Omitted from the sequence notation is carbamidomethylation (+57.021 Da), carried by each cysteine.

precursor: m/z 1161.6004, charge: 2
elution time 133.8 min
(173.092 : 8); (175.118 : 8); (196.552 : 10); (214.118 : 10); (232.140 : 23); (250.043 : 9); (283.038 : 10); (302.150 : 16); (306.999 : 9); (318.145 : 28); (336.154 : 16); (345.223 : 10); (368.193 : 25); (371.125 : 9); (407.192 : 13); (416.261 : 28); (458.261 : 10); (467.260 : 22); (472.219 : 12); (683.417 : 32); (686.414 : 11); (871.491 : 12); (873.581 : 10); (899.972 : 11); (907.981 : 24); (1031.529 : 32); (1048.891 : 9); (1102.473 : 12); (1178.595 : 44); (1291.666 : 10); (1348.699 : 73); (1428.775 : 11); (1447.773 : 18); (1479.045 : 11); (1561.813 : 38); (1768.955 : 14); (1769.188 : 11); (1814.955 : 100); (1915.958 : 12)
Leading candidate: STFATPGVNVGLFCSTPAVAIGR (secure)
Molecular formula: C103H164N28O31S
Theoretical neutral mass: 2321.1838 Da
Share of listed intensity explained: 71%
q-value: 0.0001
Protein: Enoyl-CoA hydratase domain-containing protein 3, mitochondrial (ECHDC3, A0A671XYS3)
Organism: Sparus aurata
Observed mass: 2321.186 Da
Residues whose order the peaks leave open: S1-F3, P6-V8, G11-L12, S15-T16, P17-V19
Explained peaks:
(173.092 : 8) <internal AT>; (175.118 : 8) <y(1)>; (196.552 : 10) <?>; (214.118 : 10) <internal VN>; (232.140 : 23) <y(2)>; (250.043 : 9) <?>; (283.038 : 10) <?>; (302.150 : 16) <?>; (306.999 : 9) <?>; (318.145 : 28) <b(3)-H2O>; (336.154 : 16) <b(3)>; (345.223 : 10) <y(3)>; (368.193 : 25) <internal PGVN>; (371.125 : 9) <?>; (407.192 : 13) <b(4)>; (416.261 : 28) <y(4)>; (458.261 : 10) <?>; (467.260 : 22) <internal PGVNV>; (472.219 : 12) <?>; (683.417 : 32) <y(7)>; (686.414 : 11) <?>; (871.491 : 12) <y(9)>; (873.581 : 10) <?>; (899.972 : 11) <?>; (907.981 : 24) <y(18)^2>; (1031.529 : 32) <?>; (1048.891 : 9) <?>; (1102.473 : 12) <?>; (1178.595 : 44) <y(11)>; (1291.666 : 10) <b(13)>; (1348.699 : 73) <y(13)>; (1428.775 : 11) <?>; (1447.773 : 18) <y(14)>; (1479.045 : 11) <?>; (1561.813 : 38) <y(15)>; (1768.955 : 14) <?>; (1769.188 : 11) <?>; (1814.955 : 100) <y(18)>; (1915.958 : 12) <?>

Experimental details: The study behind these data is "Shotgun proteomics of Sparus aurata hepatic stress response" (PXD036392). The origin of the sample is Sparus aurata. Sample conditions: material: liver; trial: net handling; time: 45 days. The digestion used trypsin. Mass spectrometer used: Q Exactive.